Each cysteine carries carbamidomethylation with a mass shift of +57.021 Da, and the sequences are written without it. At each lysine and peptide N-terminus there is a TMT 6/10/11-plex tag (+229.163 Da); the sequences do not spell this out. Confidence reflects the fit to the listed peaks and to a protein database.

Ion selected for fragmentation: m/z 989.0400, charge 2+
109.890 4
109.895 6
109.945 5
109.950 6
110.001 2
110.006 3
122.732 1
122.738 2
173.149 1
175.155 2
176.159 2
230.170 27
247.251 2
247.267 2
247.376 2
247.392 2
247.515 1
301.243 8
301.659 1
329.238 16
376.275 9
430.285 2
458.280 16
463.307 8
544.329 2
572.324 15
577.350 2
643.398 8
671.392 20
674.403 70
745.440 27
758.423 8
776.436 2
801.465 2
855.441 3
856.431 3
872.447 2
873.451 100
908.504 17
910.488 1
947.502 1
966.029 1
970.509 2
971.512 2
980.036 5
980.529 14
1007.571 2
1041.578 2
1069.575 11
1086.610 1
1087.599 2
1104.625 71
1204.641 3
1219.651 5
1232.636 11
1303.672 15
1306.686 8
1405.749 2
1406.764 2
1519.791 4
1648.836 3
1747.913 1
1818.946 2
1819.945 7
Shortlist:
1. VENVSDPVYAPNSK | 0.99
Modified residues: only the fixed ones | Elemental formula: C82[13C]8H143N19[15N]2O28 | Monoisotopic mass: 1976.0621 Da | Share of listed intensity explained: 89% | Bonds covered: 13 of 13 | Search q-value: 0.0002
Ions assigned:
230.17	intact tag
301.24	a1
329.24	b1
376.28	y1
430.29	a2
458.28	b2
463.31	y2
544.33	a3
572.32	b3
577.35	y3
643.40	a4
671.39	b4
674.40	y4
745.44	y5
758.42	b5
855.44	b6-H2O
856.43	b6-NH3
873.45	b6
908.50	y6
970.51	b7
971.51	b7 M+1
980.04	prec-H2O++
980.53	prec-NH3++
1007.57	y7
1041.58	a8
1069.58	b8
1086.61	y8-H2O
1087.60	y8-NH3
1104.63	y8
1204.64	a9
1219.65	y9
1232.64	b9
1303.67	b10
1306.69	y10
1405.75	y11
1406.76	y11 M+1
1519.79	y12
1648.84	y13

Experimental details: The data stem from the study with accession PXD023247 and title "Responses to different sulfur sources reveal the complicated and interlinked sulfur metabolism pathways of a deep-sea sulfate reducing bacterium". The sample was sourced from Oceanidesulfovibrio marinus. Experimental condition: run type: fraction series; strain: CS1; material: cells. Proteolysis was carried out with trypsin. MS instrument: Q Exactive Plus | fragmentation: HCD.